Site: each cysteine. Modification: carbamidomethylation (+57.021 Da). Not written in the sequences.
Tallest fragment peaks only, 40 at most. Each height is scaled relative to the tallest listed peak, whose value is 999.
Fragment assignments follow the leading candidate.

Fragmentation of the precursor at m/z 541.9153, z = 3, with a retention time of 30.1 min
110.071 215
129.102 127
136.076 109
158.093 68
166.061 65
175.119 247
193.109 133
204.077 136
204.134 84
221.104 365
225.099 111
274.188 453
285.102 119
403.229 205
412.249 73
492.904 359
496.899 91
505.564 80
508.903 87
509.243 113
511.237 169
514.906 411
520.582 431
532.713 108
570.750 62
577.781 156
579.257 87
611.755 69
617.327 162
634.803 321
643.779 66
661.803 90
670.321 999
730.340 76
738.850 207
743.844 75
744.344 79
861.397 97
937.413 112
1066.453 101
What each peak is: 175.119 y1 +R, 274.188 y2 +V, 403.229 y3 +E, 617.327 y5 +VD, 861.397 y7 +ED, 577.781 y9²⁺ +HR, 634.803 y10²⁺ +N, 670.321 y11²⁺ +A, 738.850 y12²⁺ +H, 492.904 y12³⁺, 285.102 b2 +M(ox)H, 158.093 y1-NH3, 661.803 y11-NH3²⁺, 730.340 y12-NH3²⁺, 221.104 b2-CH4SO, 520.582 precursor-CH4SO³⁺, 110.071 immonium H
Peptide matches:
1. M(ox)HANHREDVDEVR - very strong, 99%
Error: +1.3 ppm
Explained intensity: 64%
Protein: Elongation factor G (fusA, A0A857DG05)
Protein's organism: Dehalobacter restrictus
Observed mass: 1622.724 Da

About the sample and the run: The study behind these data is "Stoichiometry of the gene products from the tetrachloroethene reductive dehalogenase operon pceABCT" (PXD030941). Origin (species): Dehalobacter restrictus. Enzymatic digestion was performed using trypsin. Measured on Orbitrap Exploris 480 (HCD).